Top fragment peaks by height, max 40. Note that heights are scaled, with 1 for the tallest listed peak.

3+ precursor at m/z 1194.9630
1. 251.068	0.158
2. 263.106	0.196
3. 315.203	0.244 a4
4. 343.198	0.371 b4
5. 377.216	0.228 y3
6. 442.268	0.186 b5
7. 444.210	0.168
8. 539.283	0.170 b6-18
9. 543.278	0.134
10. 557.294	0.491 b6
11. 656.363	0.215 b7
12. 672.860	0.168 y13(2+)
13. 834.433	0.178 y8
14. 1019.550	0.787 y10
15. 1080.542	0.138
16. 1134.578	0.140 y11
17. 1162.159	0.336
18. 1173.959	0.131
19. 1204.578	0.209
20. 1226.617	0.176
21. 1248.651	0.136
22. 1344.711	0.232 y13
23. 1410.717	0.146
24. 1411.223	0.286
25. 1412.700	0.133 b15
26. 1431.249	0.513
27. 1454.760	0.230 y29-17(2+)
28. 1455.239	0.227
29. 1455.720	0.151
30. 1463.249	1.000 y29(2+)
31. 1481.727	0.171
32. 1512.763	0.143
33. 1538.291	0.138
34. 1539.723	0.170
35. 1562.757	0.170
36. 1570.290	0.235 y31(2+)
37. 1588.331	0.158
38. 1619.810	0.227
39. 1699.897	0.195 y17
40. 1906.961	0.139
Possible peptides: {"TGAIVDVPVGEGM[+15.9949]LGRVVDALGNPIDGKGTLADTTR at M+2": "probable, 85%"}
Elemental formula: C152H258N44O53S
Calculated monoisotopic mass: 3579.8567 Da
Share of listed intensity explained: 54%
Cleavages seen: 11 of 35
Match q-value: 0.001
Measured neutral mass: 3581.867 Da (M+2 peak)

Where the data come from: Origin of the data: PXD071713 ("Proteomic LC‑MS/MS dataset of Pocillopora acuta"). organism=Pocillopora acuta. Experimental condition: material: whole larvae (pool of 10); time: planula larva. The proteins were cleaved with trypsin. Data were collected with HCD fragmentation on Q Exactive HF.